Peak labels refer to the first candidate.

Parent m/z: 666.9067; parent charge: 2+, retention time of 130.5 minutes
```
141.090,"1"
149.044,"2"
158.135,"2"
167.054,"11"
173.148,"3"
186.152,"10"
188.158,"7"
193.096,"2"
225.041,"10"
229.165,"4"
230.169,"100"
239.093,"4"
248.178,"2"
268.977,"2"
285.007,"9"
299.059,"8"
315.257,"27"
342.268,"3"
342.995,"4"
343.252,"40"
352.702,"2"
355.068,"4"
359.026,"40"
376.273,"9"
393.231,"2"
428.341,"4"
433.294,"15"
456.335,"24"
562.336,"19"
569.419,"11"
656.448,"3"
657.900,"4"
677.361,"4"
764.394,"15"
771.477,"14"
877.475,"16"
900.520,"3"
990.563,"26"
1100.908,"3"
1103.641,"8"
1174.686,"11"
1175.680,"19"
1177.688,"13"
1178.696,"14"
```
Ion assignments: y1 376.273 | y2 433.294 | y3 562.336 | y4 677.361 | y5 764.394 | y6 877.475 | y7 990.563 | b1 343.252 | b2 456.335 | b3 569.419 | b4 656.448 | b5 771.477 | b6 900.520 | a1 315.257 | a2 428.341 | p-H2O 2+ 657.900 | tag ion 230.169
Best candidate: [TMT6plex]-IILSDEGK[TMT6plex]
Probability: 0.99
Elemental formula: C54[13C]8H107N11[15N]2O18 | Precursor mass error: -5.8 ppm | Backbone bonds with an ion: 7 of 7 | Precursor neutral mass: 1331.799 Da | Residues the ladder does not order: none

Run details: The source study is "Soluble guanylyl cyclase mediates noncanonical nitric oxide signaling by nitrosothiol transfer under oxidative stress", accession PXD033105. The study covers Mus musculus and Rattus norvegicus. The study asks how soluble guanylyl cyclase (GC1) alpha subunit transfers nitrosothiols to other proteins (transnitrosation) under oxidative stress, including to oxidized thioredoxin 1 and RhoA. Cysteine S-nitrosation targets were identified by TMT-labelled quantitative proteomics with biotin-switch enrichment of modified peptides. Enzyme: trypsin. Instrument: Q Exactive HF.